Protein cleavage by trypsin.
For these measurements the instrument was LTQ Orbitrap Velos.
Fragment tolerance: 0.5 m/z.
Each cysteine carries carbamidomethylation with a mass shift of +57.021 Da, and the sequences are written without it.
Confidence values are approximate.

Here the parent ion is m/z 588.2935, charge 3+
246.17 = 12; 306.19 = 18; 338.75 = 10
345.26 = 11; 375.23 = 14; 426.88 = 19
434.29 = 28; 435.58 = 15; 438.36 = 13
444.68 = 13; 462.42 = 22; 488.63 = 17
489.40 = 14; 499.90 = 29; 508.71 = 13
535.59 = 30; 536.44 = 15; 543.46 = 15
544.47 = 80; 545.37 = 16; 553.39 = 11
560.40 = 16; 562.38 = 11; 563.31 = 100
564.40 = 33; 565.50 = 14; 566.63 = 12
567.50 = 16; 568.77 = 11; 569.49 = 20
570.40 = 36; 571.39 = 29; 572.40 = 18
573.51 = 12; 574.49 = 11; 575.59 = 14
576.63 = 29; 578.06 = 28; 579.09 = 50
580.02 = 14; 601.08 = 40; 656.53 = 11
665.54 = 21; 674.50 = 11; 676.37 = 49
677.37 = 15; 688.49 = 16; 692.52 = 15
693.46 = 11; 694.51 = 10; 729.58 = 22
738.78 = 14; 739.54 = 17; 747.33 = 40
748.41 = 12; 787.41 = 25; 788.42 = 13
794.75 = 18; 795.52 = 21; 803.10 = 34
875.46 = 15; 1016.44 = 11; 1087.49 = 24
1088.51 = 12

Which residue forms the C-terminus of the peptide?
The residue is arginine (R).

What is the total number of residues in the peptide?
17 residues long.

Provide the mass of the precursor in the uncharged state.
In daltons, 1761.859, from (m/z − 1.00728) × 3.

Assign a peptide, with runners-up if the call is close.
SAGATTANITQAIEQMR (secure)

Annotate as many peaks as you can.
306.19 -> y2 | 338.75 -> y5^2+ | 434.29 -> y3 | 438.36 -> y7^2+ | 444.68 -> b10^2+ | 499.90 -> b11-18^2+ | 508.71 -> b11^2+ | 535.59 -> b12-18^2+ | 544.47 -> b12^2+ | 563.31 -> y4 | 564.40 -> y4 isotope | 601.08 -> b13^2+ | 656.53 -> b14-18^2+ | 665.54 -> b14^2+ | 676.37 -> y5 | 677.37 -> y5 isotope | 688.49 -> y12^2+ | 729.58 -> b15^2+ | 747.33 -> y6 | 748.41 -> y6 isotope | 787.41 -> b9 | 788.42 -> b9 isotope | 803.10 -> y15^2+ | 875.46 -> y7 | 1016.44 -> b11 | 1087.49 -> b12 | 1088.51 -> b12 isotope